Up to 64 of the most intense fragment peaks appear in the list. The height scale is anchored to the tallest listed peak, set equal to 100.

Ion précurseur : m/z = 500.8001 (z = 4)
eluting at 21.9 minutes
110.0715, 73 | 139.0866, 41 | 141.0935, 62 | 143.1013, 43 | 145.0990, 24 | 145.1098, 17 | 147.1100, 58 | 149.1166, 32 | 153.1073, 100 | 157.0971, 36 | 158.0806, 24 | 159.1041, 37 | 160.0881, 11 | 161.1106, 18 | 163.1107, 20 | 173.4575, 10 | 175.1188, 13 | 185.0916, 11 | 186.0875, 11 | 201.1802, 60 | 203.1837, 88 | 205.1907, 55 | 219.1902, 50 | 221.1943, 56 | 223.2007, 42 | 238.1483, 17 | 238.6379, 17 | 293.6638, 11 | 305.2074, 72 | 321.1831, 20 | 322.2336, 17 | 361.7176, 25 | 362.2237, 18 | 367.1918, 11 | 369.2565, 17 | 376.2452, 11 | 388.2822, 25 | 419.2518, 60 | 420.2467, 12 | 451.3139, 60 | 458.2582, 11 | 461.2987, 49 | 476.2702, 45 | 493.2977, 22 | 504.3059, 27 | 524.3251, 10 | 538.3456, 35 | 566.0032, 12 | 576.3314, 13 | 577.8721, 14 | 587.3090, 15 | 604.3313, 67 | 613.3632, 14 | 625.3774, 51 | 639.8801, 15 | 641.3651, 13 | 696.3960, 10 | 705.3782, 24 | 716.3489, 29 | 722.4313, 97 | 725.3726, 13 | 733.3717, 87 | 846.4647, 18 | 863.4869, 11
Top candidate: [+304.2054]-NGQEIK[+304.2054]PSSK[+304.2054] (confidence 0.99)
Monoisotopic mass: 1999.1830 Da
Mass error: -5.9 ppm
Explained intensity: 35%
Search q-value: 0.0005
Observed mass: 1999.171 Da
Annotation: 722.4313 y4; 733.3717 b4; 305.2074 intact tag; 604.3313 b3; 419.2518 b1; 451.3139 y1; 625.3774 y3; 476.2702 b2; 538.3456 y2; 716.3489 b4-NH3; 361.7176 y4(2+); 705.3782 a4; 587.3090 b3-NH3; 639.8801 b6(2+); 577.8721 y5(2+); 576.3314 a3; 458.2582 b2-H2O

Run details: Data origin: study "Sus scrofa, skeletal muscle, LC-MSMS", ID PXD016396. Sample origin: Sus scrofa domesticus. Conditions of this sample: run type: fraction series; strain: Duroc x Landrace x Large White crossbred; material: longissimus dorsi skeletal muscle; multiplexed diets: control (1.31% lysine), lysine deficiency (0.83% lysine), lysine rescue, pooled reference; fraction: 10. The protease here was trypsin. The mass spectrometer used was Orbitrap Fusion, with HCD as the fragmentation method.